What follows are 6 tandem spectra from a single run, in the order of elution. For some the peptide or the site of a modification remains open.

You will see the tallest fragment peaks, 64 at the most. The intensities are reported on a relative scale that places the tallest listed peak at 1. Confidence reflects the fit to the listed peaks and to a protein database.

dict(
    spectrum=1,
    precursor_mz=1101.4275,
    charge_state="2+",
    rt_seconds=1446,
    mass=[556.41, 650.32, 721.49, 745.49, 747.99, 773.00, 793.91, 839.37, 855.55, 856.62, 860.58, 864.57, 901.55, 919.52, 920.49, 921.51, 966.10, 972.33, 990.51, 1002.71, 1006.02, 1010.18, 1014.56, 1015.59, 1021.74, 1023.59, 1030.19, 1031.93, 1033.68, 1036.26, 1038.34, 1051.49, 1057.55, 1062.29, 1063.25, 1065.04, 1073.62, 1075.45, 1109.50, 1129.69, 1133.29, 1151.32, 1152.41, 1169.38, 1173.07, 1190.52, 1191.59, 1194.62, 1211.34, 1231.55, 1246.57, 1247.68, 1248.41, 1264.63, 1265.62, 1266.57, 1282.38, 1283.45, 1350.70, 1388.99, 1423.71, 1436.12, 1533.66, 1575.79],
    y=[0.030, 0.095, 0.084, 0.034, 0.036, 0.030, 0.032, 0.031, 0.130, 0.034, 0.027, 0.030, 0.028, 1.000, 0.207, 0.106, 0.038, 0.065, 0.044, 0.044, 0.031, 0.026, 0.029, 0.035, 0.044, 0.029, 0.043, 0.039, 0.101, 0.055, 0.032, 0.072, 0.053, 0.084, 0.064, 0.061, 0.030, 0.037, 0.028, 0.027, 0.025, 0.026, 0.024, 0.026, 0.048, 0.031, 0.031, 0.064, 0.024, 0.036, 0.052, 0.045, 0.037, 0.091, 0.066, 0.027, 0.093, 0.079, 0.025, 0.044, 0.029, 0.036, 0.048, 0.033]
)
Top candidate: TASDTDSSY[+79.9663]C[+58.0055]IPTAGM[+15.9949]SPSR selected as M+1 [0.65]; or TASDTDS[+79.9663]SYC[+58.0055]IPTAGM[+15.9949]SPSR selected as M+1 [0.05]; or TASDTDSS[+79.9663]YC[+58.0055]IPTAGM[+15.9949]SPSR selected as M+1 [0.05]
Interpreted peaks (first sequence): 650.32: y6, 721.49: y7, 901.55: y9-H2O, 919.52: y9, 920.49: y9 isotope, 1014.56: y10-H2O, 1151.32: b10-H2O, 1152.41: b10-H2O isotope, 1169.38: b10, 1264.63: b11-H2O, 1265.62: b11-H2O isotope, 1282.38: b11, 1283.45: b11 isotope, 1533.66: b14-H2O

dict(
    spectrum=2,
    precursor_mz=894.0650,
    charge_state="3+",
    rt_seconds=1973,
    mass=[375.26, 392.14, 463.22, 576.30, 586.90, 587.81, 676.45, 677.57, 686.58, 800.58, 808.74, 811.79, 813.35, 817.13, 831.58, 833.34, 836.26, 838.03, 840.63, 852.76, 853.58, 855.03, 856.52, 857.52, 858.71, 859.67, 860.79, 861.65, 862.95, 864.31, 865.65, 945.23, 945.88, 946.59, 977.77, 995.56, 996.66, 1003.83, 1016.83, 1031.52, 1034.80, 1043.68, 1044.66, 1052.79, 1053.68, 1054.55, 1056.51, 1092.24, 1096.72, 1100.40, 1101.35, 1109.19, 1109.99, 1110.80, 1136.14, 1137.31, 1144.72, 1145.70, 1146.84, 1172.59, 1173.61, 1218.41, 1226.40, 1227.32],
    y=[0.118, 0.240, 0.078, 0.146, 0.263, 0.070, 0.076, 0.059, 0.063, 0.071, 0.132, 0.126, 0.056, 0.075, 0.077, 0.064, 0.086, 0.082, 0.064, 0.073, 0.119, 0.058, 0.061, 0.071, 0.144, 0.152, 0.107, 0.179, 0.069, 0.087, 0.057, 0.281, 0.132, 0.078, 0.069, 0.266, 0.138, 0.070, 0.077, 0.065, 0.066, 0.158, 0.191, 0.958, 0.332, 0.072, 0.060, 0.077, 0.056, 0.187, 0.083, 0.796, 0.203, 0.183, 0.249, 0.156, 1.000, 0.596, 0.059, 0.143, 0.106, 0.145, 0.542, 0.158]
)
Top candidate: NNYALNTTATY[+79.9663]AEPY[+79.9663]RPIQYR selected as M+1 [0.85]; or NNYALNTTATY[+79.9663]AEPYRPIQY[+79.9663]R selected as M+1 [0.10]
Modified residues: phosphorylation on Y11 and phosphorylation on Y15
Monoisotopic mass: 2678.1567 Da
Protein's organism: Homo sapiens
Residues whose order the peaks leave open: T8-A9, Y11-E13, P14-R16, P17-R21
Interpreted peaks (first sequence): 392.14: b3, 463.22: b4, 576.30: b5, 586.90: y8^2, 676.45: y5, 808.74: y11^2, 858.71: y12^2, 945.23: y14^2, 995.56: y15^2, 1043.68: y16-H2O^2, 1052.79: y16^2, 1109.19: y17^2, 1144.72: y18^2, 1172.59: y8, 1173.61: y8 isotope, 1226.40: y19^2

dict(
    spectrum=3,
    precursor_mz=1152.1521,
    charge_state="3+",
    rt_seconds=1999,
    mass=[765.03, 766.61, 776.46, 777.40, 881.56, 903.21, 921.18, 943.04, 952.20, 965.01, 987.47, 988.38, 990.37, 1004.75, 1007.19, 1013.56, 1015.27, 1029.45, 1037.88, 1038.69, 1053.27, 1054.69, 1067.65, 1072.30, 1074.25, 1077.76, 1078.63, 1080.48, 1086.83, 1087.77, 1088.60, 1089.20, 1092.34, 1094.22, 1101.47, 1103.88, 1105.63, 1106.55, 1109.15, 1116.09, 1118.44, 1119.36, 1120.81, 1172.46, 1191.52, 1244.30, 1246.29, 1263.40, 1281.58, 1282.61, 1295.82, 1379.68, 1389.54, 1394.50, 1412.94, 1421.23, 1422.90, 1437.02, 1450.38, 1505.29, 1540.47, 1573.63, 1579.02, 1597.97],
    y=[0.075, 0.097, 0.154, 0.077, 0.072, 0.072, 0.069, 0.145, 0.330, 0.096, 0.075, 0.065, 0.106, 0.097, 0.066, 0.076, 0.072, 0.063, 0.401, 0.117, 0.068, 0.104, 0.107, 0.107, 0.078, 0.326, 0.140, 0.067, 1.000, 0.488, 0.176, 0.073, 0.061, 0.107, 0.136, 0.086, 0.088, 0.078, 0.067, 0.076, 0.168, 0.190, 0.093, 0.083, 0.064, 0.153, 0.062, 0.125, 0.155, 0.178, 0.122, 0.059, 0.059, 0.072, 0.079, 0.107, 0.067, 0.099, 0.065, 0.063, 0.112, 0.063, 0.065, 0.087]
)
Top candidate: TASDTDSSY[+79.9663]C[+58.0055]IPTAGM[+15.9949]S[+79.9663]PSRSNTISTVDLNK selected as M+1 [0.30]; or TASDTDSSY[+79.9663]C[+58.0055]IPTAGM[+15.9949]S[+79.9663]PSRSN[+0.9840]TISTVDLNK [0.20]; or T[+79.9663]ASDTDSSYC[+58.0055]IPTAGM[+15.9949]S[+79.9663]PSRSNTISTVDLNK selected as M+1 [0.10]; or TAS[+79.9663]DTDSSYC[+58.0055]IPTAGM[+15.9949]S[+79.9663]PSRSNTISTVDLNK selected as M+1 [0.05]
Interpreted peaks (first sequence): 766.61: y14^2, 776.46: y7, 777.40: y7 isotope, 903.21: y17-H3PO4^2, 943.04: y17-H2O^2, 952.20: y17^2, 990.37: b9-H2O or y9, 1037.88: y19^2, 1077.76: y20-H2O^2, 1086.83: y20^2, 1094.22: y21-H3PO4^2, 1118.44: y30^3, 1119.36: parent-H3PO4^3, 1191.52: y11, 1282.61: b11, 1540.47: y27^2 or b28^2, 1597.97: y28^2

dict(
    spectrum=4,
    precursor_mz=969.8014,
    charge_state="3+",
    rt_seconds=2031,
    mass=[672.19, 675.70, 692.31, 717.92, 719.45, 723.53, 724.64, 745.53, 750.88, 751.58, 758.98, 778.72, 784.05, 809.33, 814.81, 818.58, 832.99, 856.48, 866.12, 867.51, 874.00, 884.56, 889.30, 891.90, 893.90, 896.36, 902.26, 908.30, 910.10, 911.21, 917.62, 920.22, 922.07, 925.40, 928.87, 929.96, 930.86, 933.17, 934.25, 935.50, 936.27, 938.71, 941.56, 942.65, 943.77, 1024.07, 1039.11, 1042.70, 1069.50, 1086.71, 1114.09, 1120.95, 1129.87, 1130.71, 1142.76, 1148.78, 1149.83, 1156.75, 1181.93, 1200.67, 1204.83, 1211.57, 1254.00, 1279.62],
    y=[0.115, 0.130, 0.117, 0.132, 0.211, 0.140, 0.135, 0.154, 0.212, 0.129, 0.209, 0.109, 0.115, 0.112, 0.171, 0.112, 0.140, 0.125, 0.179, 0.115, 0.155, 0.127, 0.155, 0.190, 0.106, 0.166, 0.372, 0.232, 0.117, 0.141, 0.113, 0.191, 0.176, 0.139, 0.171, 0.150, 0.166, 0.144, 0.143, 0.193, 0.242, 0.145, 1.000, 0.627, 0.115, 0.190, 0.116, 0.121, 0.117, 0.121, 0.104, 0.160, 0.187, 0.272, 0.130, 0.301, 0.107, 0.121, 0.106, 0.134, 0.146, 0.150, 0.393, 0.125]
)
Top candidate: MAPTPIPTRS[+79.9663]PSDSSTASTPVAEQIER selected as M+1 [0.40]; or MAPTPIPTRSPSDS[+79.9663]STASTPVAEQIER selected as M+1 [0.15]; or MAPTPIPTRSPSDSS[+79.9663]TASTPVAEQIER selected as M+1 [0.10]; or MAPTPIPTRSPS[+79.9663]DSSTASTPVAEQIER selected as M+1 [0.10]
Interpreted peaks (first sequence): 745.53: y6, 809.33: b8, 902.26: y25^3, 933.17: b18^2, 941.56: y8, 942.65: y8 isotope, 1042.70: y9, 1148.78: y21^2, 1200.67: y11, 1211.57: b11-H2O, 1254.00: y23^2

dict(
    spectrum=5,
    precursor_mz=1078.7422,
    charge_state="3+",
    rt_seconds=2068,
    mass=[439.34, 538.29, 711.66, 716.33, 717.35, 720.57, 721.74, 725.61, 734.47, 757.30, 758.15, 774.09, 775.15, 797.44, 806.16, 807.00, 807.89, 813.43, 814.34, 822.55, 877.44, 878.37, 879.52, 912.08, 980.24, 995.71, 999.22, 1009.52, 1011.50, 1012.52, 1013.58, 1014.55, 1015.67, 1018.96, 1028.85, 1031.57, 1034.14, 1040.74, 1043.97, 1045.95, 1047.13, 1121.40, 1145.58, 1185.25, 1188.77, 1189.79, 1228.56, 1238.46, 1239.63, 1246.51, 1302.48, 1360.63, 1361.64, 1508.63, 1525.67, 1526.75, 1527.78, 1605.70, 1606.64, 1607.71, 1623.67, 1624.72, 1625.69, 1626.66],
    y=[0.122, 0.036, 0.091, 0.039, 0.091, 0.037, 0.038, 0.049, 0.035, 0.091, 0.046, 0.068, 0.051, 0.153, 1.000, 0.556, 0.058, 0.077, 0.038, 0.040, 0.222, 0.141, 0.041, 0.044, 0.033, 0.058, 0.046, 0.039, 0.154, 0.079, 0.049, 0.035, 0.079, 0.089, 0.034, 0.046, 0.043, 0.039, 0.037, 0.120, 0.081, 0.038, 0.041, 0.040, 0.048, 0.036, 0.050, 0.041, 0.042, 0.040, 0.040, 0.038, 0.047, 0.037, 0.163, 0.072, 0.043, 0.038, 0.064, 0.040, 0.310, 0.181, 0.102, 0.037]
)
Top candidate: Y[+79.9663]SLADQTSGDQS[+79.9663]PLPPC[+58.0055]T[+79.9663]PTPPC[+58.0055]AEM[+15.9949]R [0.40]; or YS[+79.9663]LADQTSGDQS[+79.9663]PLPPC[+58.0055]T[+79.9663]PTPPC[+58.0055]AEM[+15.9949]R [0.15]; or Y[+79.9663]SLADQTS[+79.9663]GDQSPLPPC[+58.0055]T[+79.9663]PTPPC[+58.0055]AEM[+15.9949]R [0.10]
Interpreted peaks (first sequence): 439.34: y7^2, 538.29: y9^2, 757.30: y13-H3PO4^2, 797.44: y13-H2O^2, 806.16: y13^2, 877.44: y7, 878.37: y7 isotope, 1031.57: b18-H3PO4^2, 1045.95: parent-H3PO4^3, 1238.46: y10-H2O, 1246.51: b11, 1360.63: y23^2, 1525.67: b14-H3PO4, 1526.75: b14-H3PO4 isotope, 1623.67: b14, 1624.72: b14 isotope

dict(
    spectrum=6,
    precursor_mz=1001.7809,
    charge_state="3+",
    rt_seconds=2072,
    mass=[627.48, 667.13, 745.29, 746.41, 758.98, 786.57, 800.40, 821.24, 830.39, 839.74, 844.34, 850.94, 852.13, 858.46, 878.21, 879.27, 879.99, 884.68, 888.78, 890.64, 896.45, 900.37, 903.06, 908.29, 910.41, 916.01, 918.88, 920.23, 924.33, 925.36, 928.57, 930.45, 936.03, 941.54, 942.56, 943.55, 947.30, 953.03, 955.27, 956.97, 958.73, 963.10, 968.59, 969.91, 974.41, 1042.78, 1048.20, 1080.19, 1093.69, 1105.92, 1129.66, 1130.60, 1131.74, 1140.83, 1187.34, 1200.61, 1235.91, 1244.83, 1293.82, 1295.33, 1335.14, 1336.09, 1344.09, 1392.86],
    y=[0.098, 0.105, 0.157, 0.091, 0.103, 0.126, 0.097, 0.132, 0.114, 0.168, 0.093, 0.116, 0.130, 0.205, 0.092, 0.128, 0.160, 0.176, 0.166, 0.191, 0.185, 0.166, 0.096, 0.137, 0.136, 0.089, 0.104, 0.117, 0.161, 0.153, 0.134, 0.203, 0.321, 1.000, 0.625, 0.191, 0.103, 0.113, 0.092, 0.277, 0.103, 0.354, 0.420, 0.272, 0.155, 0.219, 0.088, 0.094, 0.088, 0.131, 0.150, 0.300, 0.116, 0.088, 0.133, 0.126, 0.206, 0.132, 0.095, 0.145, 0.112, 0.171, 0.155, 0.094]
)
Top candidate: M[+15.9949]APTPIPTRS[+79.9663]PSDS[+79.9663]STASTPVAEQIER selected as M+1 [0.20]; or M[+15.9949]APTPIPTRS[+79.9663]PS[+79.9663]DSSTASTPVAEQIER selected as M+1 [0.20]; or M[+15.9949]APTPIPTRS[+79.9663]PSDSS[+79.9663]TASTPVAEQIER selected as M+1 [0.10]; or M[+15.9949]APTPIPT[+79.9663]RS[+79.9663]PSDSSTASTPVAEQIER selected as M+1 [0.05]
Interpreted peaks (first sequence): 627.48: b6, 745.29: y6, 746.41: y6 isotope, 758.98: b14-H3PO4^2, 844.34: y7, 941.54: y8, 942.56: y8 isotope, 968.59: parent-H3PO4^3, 1080.19: b20^2, 1129.66: y10 or b21^2, 1130.60: b10-H2O, 1131.74: b10-H2O isotope, 1200.61: y11, 1293.82: y23^2 or b24^2, 1392.86: y25^2

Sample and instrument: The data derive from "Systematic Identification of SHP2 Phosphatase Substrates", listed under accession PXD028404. The sample material stems from Homo sapiens. Recorded for this sample: strain: HEK293 SHP2 knockout; material: cells; genotype: SHP2 C459S/D425A substrate-trapping mutant; treatment: EGF; extract: SHP2 substrate-trap immunoprecipitation, PolyMAC phosphopeptide enrichment. Digestion enzyme: trypsin. Note that the data were acquired on LTQ Orbitrap Velos with CID fragmentation. MS2 resolution: low (0.5 m/z tolerance).